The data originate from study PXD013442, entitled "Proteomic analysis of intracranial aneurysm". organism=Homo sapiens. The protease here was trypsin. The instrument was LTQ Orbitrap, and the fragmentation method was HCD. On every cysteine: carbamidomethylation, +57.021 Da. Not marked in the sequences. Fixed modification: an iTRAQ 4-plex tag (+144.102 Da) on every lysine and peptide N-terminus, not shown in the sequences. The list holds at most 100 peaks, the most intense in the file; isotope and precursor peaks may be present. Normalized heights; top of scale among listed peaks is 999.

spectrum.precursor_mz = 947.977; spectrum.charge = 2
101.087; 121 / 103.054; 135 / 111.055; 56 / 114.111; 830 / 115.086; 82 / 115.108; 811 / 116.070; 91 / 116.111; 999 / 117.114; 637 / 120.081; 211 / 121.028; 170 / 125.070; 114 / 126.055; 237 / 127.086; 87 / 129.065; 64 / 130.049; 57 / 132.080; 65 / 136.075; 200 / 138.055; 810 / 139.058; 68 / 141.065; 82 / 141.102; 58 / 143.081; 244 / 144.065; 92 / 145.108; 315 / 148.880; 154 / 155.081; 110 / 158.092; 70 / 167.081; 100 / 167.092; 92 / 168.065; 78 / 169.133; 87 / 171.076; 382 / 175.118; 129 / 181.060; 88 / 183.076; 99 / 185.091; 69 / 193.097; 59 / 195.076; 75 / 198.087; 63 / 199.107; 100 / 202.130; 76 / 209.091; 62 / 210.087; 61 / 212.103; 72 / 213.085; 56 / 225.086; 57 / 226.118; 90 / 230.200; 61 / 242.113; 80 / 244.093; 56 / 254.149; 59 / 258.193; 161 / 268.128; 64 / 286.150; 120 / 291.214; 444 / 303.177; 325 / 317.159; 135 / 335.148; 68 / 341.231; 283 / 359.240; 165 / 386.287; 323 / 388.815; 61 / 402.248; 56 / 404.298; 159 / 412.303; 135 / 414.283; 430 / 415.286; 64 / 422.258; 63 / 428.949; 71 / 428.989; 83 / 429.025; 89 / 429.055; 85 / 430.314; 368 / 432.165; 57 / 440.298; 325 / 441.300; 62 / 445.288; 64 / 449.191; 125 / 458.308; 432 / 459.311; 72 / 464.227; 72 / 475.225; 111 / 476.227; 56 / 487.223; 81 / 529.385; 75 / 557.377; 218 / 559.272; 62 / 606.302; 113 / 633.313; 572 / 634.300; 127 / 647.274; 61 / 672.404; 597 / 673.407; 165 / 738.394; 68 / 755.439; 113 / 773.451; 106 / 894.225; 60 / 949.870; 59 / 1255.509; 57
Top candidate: LTVVDTPGYGDAINCR
Probability: 99%
Other possibilities: none
Modifications: only the fixed ones | Formula: C78[13C]3H131N22[15N]O27S | Calculated mass: 1893.9376 Da | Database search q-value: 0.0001 | Protein match: Septin-2 (SEPTIN2, Q15019) | Species: Homo sapiens | Observed mass: 1893.939 Da
Peak labels:
114.111,reporter
115.108,reporter
116.111,reporter
117.114,reporter
136.075,immonium Y
145.108,cleaved tag
158.092,y(1)-NH3
175.118,y(1)
230.200,a(1)
244.093,internal GDA
258.193,b(1)
335.148,y(2)
341.231,b(2)-H2O
359.240,b(2)
430.314,a(3)
432.165,y(3)-NH3
440.298,b(3)-H2O
441.300,b(3)-H2O M+1
449.191,y(3)
458.308,b(3)
459.311,b(3) M+1
529.385,a(4)
557.377,b(4)
633.313,y(5)
672.404,b(5)
673.407,b(5) M+1
755.439,b(6)-H2O
773.451,b(6)